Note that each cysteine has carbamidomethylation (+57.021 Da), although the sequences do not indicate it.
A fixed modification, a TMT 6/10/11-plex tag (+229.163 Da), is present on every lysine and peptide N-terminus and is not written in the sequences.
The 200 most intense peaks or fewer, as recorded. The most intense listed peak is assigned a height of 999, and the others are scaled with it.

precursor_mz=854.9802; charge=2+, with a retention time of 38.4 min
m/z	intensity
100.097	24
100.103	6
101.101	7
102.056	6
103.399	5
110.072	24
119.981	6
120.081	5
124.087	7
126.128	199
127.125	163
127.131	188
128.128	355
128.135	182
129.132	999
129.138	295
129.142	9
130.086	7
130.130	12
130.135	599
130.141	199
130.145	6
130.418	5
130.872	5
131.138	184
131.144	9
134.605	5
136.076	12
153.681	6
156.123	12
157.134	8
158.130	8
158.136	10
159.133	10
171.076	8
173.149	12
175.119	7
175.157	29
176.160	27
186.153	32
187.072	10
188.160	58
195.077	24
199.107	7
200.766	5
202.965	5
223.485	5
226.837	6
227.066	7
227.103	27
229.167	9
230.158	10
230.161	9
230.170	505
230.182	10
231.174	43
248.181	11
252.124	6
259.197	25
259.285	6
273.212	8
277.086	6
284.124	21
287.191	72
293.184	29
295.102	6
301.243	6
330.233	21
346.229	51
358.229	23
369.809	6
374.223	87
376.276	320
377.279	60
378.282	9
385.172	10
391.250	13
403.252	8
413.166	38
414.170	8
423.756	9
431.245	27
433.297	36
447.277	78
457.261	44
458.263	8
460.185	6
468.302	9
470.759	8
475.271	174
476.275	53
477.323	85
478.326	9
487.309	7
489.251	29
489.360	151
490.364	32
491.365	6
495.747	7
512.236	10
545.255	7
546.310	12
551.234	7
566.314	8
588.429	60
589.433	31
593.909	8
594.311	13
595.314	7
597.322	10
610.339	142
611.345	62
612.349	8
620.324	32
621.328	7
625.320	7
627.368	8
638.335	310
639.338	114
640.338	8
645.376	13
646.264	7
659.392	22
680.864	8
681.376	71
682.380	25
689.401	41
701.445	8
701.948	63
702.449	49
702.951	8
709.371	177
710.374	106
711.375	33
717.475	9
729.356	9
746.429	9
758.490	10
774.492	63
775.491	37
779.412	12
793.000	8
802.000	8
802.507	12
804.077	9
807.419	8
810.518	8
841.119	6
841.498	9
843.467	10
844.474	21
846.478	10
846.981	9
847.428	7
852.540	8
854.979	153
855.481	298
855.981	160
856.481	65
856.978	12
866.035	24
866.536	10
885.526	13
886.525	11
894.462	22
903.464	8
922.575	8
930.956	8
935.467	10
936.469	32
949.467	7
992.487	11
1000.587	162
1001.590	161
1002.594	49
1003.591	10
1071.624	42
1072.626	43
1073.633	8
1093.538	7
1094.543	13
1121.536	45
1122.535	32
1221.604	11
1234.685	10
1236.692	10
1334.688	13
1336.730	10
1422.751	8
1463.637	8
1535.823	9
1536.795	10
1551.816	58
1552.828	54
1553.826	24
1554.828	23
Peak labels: {"102.06": "Imm-E", "126.13": "reporter ion", "127.13": "reporter ion", "127.13": "reporter ion", "128.13": "reporter ion", "128.14": "reporter ion", "129.13": "reporter ion", "129.14": "reporter ion", "129.14": "reporter ion", "130.13": "reporter ion", "130.14": "reporter ion", "130.14": "reporter ion", "130.15": "reporter ion", "131.14": "reporter ion", "131.14": "reporter ion", "136.08": "Imm-Y", "187.07": "int. EG", "199.11": "int. PE-CO", "227.10": "int. PE", "230.17": "cleaved tag", "231.17": "cleaved tag 13C", "259.20": "a_1", "284.12": "int. PEG", "287.19": "b_1", "346.23": "a_2", "374.22": "b_2", "376.28": "y_1", "377.28": "y_1 13C", "378.28": "y_1 13C2", "413.17": "int. PEGE", "414.17": "int. PEGE 13C", "447.28": "a_3", "457.26": "b_3-H2O", "458.26": "b_3-H2O 13C", "475.27": "b_3", "476.28": "b_3 13C", "489.36": "y_2", "490.36": "y_2 13C", "491.37": "y_2 13C2", "512.24": "int. PEGEV", "588.43": "y_3", "589.43": "y_3 13C", "610.34": "a_4", "611.35": "a_4 13C", "612.35": "a_4 13C2", "620.32": "b_4-H2O", "621.33": "b_4-H2O 13C", "625.32": "int. PEGEVL", "638.34": "b_4", "639.34": "b_4 13C", "640.34": "b_4 13C2", "681.38": "a_5", "682.38": "a_5 13C", "709.37": "b_5", "710.37": "b_5 13C", "711.38": "b_5 13C2", "717.48": "y_4", "774.49": "y_5", "775.49": "y_5 13C", "854.98": "p^2", "855.48": "p^2 13C", "855.98": "p^2 13C2", "856.48": "p^2 13C3", "885.53": "y_6-H2O", "886.53": "y_6-H2O 13C", "935.47": "b_7", "992.49": "b_8", "1000.59": "y_7", "1001.59": "y_7 13C", "1002.59": "y_7 13C2", "1003.59": "y_7 13C3", "1071.62": "y_8", "1072.63": "y_8 13C", "1073.63": "y_8 13C2", "1093.54": "a_9", "1121.54": "b_9", "1122.54": "b_9 13C", "1234.69": "y_9"}
Best hit: GSTYAPEGEVLK
Confidence in the match: 99%
Modified residues: only the fixed ones; Theoretical neutral mass: 1707.9449 Da; Matched intensity: 82%; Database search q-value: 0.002; Protein: Sarcoplasmic/endoplasmic reticulum calcium ATPase 1 (Atp2a1, Q8R429); Protein positions: 386-397; Protein's organism: Mus musculus; Neutral mass: 1707.946 Da; Peptide ends: one end was not made by the enzyme

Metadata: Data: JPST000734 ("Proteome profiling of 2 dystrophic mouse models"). The sample material stems from Mus musculus. Sample conditions: strain: C57BL/6 background; material: tibialis anterior muscle; health: mixed: healthy and Duchenne muscular dystrophy models; multiplexed genotypes: wild type, mdx, mdx52 (3 mice each); fraction: IEF fraction 51. Proteins were cut into peptides with trypsin. Instrument: Q Exactive, HCD.